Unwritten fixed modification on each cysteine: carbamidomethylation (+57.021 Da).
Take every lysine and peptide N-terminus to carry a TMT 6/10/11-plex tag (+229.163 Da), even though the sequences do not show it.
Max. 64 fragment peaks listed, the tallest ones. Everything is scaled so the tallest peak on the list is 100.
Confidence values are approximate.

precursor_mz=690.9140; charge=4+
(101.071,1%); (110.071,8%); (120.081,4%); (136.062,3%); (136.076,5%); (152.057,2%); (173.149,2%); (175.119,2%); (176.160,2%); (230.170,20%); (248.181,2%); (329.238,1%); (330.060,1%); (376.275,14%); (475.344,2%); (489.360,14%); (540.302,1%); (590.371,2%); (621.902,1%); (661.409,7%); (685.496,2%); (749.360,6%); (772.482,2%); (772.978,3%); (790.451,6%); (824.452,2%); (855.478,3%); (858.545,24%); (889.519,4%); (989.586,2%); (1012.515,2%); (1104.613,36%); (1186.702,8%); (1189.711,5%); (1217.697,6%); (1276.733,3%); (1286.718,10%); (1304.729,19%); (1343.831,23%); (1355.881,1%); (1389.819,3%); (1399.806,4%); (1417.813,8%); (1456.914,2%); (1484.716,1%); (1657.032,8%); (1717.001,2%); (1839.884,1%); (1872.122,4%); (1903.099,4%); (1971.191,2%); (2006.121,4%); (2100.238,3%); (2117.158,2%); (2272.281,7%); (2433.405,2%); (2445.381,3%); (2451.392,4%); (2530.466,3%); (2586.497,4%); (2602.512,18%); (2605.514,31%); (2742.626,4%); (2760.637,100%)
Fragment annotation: y1 at 376.275 | y2 at 489.360 | y4 at 661.409 | y5 at 790.451 | y6 at 889.519 | y8 at 1343.831 | y9 at 1456.914 | y10 2+ at 772.482 | y11 at 1657.032 | y13 at 1903.099 | b1 at 329.238 | b4 at 858.545 | b5 at 989.586 | b6 at 1104.613 | b7 at 1217.697 | b8 at 1304.729 | b9 at 1417.813 | b11 at 1872.122 | b12 at 1971.191 | b13 at 2100.238 | b15 at 2272.281 | b8-H2O at 1286.718 | b9-H2O at 1399.806 | a8 at 1276.733 | a9 at 1389.819 | precursor at 2760.637 | internal-PKVEGD at 855.478 | whole tag at 230.170 | y10 2+ iso1 at 772.978
Likeliest peptide: VKGDMDISLPKVEGDLK [99%]
Mods: only the fixed ones
Elemental formula: C112[13C]16H218N24[15N]4O35S
Calculated monoisotopic mass: 2759.6278 Da
Precursor mass error: -0.3 ppm
Intensity explained: 71%
Cleavages seen: 12 of 16
Protein: Neuroblast differentiation-associated protein AHNAK (AHNAK, Q09666)
Location: 4607-4623
Protein's organism: Homo sapiens
Order not shown by the fragments: K2-D4, P10-K11, G14-D15

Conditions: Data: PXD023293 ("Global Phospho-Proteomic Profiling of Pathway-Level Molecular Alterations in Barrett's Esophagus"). Species: Homo sapiens. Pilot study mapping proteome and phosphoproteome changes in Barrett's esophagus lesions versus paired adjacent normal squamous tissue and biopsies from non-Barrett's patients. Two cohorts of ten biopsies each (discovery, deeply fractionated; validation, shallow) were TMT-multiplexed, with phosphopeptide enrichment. The sample: material: esophageal biopsy; multiplexed: Barrett's esophagus, paired adjacent normal and non-Barrett's control biopsies. Enzyme used for proteolysis: trypsin. These spectra were measured on Q Exactive HF-X. These are deconvoluted peaks, so an ion of higher charge, the precursor included, can appear at its 1+ m/z.